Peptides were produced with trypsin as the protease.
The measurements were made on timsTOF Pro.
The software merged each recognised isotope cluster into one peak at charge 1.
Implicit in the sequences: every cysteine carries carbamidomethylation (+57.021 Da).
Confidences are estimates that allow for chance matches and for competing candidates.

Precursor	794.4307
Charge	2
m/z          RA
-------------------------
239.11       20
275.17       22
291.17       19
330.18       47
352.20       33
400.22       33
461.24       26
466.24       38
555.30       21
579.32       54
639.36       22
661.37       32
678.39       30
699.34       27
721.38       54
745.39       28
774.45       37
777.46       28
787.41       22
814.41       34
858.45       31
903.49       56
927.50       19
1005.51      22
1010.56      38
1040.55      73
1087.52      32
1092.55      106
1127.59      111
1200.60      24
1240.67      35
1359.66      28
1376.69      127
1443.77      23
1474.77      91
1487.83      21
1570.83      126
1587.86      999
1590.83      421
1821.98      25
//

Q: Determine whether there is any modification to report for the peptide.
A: No reportable modification.

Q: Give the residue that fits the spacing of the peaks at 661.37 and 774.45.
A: Measured gap 113.08 versus residue mass 113.08: a match to leucine or isoleucine (L/I).

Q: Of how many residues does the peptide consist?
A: Residues: 13.

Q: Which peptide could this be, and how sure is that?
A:
1. LSFISHELCLLQK, 0.99

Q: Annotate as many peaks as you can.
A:
ion	m/z
y2	275.17
y5	661.37
y6	774.45
y7	903.49
y8	1040.55
y9	1127.59
y10	1240.67
y12	1474.77
b7	814.41
b8	927.50
b9	1087.52
b10	1200.60
b12(2+)	721.38
y9-H2O(2+)	555.30
b3-H2O	330.18
prec	1587.86

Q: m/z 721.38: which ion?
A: Peak at m/z 721.38, assigned b12(2+): the first 12 residues (LSFISHELCLLQ), charge 2+.

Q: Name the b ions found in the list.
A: b7, b8, b9, b10 and b12.

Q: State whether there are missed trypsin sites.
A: No missed cleavages.